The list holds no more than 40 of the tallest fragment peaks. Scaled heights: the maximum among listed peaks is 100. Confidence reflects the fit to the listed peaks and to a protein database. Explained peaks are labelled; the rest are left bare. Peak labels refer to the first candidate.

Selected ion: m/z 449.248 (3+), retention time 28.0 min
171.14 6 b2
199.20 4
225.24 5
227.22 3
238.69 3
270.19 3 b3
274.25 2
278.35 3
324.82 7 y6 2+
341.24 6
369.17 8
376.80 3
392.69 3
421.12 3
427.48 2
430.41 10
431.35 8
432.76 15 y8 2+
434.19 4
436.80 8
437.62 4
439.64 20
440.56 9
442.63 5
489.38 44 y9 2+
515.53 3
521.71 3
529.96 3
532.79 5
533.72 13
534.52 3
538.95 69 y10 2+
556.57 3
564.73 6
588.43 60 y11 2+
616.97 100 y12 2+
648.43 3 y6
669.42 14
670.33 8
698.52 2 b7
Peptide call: IGVVITDGDSKNK
Confidence: very high
Molecular formula: C57H100N16O21
Matched intensity: 64%
Observed mass: 1344.722 Da
Order taken from the database: T6-D7, G8-K13

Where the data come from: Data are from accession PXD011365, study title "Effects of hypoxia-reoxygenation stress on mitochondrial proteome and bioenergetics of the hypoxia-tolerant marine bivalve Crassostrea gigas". Sample origin: Magallana gigas. Experimental condition: material: gill mitochondria. Proteins were proteolysed with trypsin. These are CID spectra. Low-resolution MS/MS; allow 0.5 m/z on fragment masses.